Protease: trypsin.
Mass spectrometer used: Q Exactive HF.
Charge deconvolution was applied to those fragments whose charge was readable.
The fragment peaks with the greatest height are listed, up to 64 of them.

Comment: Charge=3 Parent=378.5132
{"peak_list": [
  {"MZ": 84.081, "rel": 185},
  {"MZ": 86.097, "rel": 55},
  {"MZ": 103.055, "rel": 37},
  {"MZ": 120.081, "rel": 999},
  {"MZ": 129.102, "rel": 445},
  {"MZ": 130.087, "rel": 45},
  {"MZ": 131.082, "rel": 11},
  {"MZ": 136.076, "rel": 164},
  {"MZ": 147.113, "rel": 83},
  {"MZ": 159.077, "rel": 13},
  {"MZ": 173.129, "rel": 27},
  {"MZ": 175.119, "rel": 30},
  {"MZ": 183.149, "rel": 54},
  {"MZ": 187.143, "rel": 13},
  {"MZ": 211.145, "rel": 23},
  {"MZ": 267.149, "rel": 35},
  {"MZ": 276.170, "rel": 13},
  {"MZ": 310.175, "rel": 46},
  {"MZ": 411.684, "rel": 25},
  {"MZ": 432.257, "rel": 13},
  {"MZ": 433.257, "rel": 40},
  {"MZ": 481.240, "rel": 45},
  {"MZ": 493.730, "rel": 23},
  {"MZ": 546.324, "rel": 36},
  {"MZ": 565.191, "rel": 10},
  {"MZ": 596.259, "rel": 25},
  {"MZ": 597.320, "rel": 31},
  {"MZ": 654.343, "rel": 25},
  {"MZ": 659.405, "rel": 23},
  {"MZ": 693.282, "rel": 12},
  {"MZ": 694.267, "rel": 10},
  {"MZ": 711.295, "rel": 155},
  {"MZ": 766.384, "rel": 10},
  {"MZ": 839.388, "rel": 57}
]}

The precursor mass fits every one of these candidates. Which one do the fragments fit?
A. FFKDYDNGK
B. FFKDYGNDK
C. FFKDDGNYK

Answer: C
The b and y ion matches total 5 for A, 5 for B and 7 for C.

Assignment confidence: 99%
What each peak is:
  120.08 Imm-F
  129.10 y1-H2O
  84.08 Imm-K-NH3
  136.08 Imm-Y
  711.30 y6
  147.11 y1
  839.39 y7
  310.18 y2
  481.24 y4
  130.09 y1-NH3
  267.15 a2
  411.68 y7-NH3++
  596.26 y5
  493.73 y8++
  276.17 internal FK
  693.28 b6-NH3
  694.27 y6-NH3